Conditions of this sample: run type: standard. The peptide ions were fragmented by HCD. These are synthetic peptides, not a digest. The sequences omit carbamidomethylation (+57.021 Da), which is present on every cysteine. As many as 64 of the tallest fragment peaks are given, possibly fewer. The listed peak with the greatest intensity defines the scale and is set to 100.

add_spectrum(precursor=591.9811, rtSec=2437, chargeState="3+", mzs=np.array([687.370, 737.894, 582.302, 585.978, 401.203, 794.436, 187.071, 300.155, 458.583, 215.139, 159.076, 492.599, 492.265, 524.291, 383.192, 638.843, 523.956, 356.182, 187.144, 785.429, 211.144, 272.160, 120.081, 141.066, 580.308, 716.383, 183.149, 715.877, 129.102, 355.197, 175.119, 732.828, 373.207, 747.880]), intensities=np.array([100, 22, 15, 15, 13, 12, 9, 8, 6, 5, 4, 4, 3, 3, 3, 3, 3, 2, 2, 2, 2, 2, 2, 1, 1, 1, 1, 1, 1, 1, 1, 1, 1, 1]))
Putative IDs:
* GELTPLPETGYWRVR	90%
Modifications: none; Elemental formula: C81H124N22O23; Calculated mass: 1772.9210 Da; Matched intensity: 90%; Cleavages seen: 6 of 14
Peak identities:
ion	m/z
a2	159.076
y1	175.119
int. PL-CO	183.149
b2	187.071
int. LT-CO	187.144
int. PL	211.144
int. LT	215.139
a3	272.160
b3	300.155
a4	373.207
b4-H2O	383.192
b4	401.203
y12^3	492.265
y12^3 13C	492.599
y9^2	582.302
precursor-H2O^3	585.978
y10^2	638.843
y11^2	687.370
y12^2	737.894
y13-H2O^2	785.429
y13^2	794.436